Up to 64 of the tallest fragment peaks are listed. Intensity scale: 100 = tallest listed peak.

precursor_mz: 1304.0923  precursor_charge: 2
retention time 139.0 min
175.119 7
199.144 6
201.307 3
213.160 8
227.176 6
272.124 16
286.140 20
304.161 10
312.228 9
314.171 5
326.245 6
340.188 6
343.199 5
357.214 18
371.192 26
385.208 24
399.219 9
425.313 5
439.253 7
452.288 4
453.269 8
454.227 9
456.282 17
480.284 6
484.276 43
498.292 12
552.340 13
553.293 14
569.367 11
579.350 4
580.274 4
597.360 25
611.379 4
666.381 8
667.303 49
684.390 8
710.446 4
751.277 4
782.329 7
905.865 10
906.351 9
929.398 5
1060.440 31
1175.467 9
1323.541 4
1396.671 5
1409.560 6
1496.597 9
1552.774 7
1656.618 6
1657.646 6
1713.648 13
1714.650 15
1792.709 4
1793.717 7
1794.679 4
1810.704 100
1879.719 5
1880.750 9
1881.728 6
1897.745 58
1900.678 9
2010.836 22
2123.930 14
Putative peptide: IGDVVLLSPGC[Carbamidomethyl]SSFDMFDSFEER (0.99)
Monoisotopic mass: 2606.1669 Da; Mass error: +1.2 ppm; Cleavages seen: 18 of 22; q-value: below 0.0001; Protein: UDP-N-acetylmuramoylalanine--D-glutamate ligase (murD, Q6MIF8); Position in protein: 428-450; Protein's organism: Bdellovibrio bacteriovorus; Precursor neutral mass: 2606.170 Da
Labelled peaks: {"y1": 175.119, "int VV": 199.144, "int VL": 213.160, "int LL": 227.176, "int GDV": 272.124, "b3": 286.140, "y2": 304.161, "int VVL": 312.228, "int DVV": 314.171, "int VLL": 326.245, "a4": 357.214, "int GDVV": 371.192, "b4": 385.208, "int VVLL": 425.313, "a5": 456.282, "b5": 484.276, "a6": 569.367, "b6-H2O": 579.350, "y4": 580.274, "b6": 597.360, "y5": 667.303, "b7": 710.446, "y6": 782.329, "y15(2+)": 905.865, "y7": 929.398, "y8": 1060.440, "y9": 1175.467, "y11": 1409.560, "y12": 1496.597, "y13": 1656.618, "y14": 1713.648, "y14 iso1": 1714.650, "y15-H2O": 1792.709, "y15-H2O iso1": 1793.717, "y15": 1810.704, "y16-H2O": 1879.719, "y16": 1897.745, "y17": 2010.836}

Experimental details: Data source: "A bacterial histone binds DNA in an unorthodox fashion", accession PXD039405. Conditions of this sample: organism: Bdellovibrio bacteriovorus; material: cells; extract: whole cell extract; method: Q Exactive, HCD, 120 min gradient. Proteins were digested with trypsin. Peptide fragmentation: HCD.